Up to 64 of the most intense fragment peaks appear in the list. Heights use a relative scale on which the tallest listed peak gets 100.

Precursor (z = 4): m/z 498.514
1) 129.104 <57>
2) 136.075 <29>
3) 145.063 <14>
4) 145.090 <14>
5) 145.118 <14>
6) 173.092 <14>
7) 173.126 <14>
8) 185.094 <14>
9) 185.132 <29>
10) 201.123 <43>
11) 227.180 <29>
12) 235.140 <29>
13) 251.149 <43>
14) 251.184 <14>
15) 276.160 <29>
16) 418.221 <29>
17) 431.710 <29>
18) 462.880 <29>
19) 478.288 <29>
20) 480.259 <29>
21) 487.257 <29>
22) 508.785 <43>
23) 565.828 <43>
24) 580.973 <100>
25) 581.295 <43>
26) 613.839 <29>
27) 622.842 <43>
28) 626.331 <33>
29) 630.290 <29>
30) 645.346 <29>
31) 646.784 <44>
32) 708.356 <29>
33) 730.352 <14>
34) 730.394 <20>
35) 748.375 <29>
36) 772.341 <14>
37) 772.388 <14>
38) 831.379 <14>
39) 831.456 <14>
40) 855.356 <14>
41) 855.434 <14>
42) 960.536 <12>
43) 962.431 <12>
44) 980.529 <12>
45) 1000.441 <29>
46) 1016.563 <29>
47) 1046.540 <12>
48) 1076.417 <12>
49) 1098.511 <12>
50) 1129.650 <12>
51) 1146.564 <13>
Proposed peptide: IHPGENVDIGKDHTIFAK - weak, 60%
Observed mass: 1990.027 Da
Peak annotations: y9 = 1016.563, y9^2+ = 508.785, y10 = 1129.650, y11^2+ = 622.842, y16^3+ = 580.973, b8^2+ = 431.710, y1-18 = 129.104, y2-17 = 201.123, y11-18^2+ = 613.839, b14-18^2+ = 748.375

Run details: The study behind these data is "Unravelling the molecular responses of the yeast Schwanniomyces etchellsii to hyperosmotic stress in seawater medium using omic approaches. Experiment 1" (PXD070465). Digested with trypsin. The measurements were made on TripleTOF 6600+.